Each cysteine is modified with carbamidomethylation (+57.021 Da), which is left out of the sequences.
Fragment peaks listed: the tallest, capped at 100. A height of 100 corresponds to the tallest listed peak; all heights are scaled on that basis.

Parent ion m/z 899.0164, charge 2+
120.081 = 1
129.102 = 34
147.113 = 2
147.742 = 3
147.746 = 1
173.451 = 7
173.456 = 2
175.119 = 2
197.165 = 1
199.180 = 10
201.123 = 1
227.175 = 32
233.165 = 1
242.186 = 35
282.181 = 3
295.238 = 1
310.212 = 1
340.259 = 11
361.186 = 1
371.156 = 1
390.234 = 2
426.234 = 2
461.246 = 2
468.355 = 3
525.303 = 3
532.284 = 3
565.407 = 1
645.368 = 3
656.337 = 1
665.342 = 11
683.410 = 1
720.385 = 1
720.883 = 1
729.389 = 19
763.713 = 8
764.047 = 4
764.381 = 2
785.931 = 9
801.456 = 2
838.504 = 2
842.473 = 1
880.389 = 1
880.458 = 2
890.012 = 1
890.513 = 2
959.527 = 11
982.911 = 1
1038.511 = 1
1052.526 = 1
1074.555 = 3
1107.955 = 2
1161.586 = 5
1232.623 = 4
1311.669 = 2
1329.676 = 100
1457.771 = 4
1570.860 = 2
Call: IILKPASDGTGVIAGGATR
Probability correct: 0.99
Other candidates: none close
Formula: C78H137N23O25
Monoisotopic mass: 1796.0156 Da
Precursor mass error: +1.5 ppm
Intensity explained: 76%
Backbone bonds with an ion: 13 of 18
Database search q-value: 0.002
Marked peaks:
* 175.12 = y1
* 461.25 = y5
* 532.28 = y6
* 645.37 = y7
* 801.46 = y9
* 959.53 = y11
* 1074.56 = y12
* 1161.59 = y13
* 1232.62 = y14
* 1329.68 = y15
* 665.34 = y15^2
* 1457.77 = y16
* 729.39 = y16^2
* 1570.86 = y17
* 785.93 = y17^2
* 842.47 = y18^2
* 227.18 = b2
* 340.26 = b3
* 468.36 = b4
* 565.41 = b5
* 838.50 = b8
* 1311.67 = y15-H2O
* 656.34 = y15-H2O^2
* 720.39 = y16-H2O^2
* 199.18 = a2
* 890.01 = p-H2O^2
* 242.19 = int LK
* 371.16 = int PASD
* 720.88 = y16-H2O^2 M+1
* 890.51 = p-H2O^2 M+1

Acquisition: The study's record names Sulfurospirillum multivorans and Sulfurospirillum cavolei NBRC 109482. Experimental condition: material: cells; extract: crude extract, short SDS gel cleanup. Enzyme: trypsin. Precursors were fragmented using HCD; instrument: Orbitrap Fusion.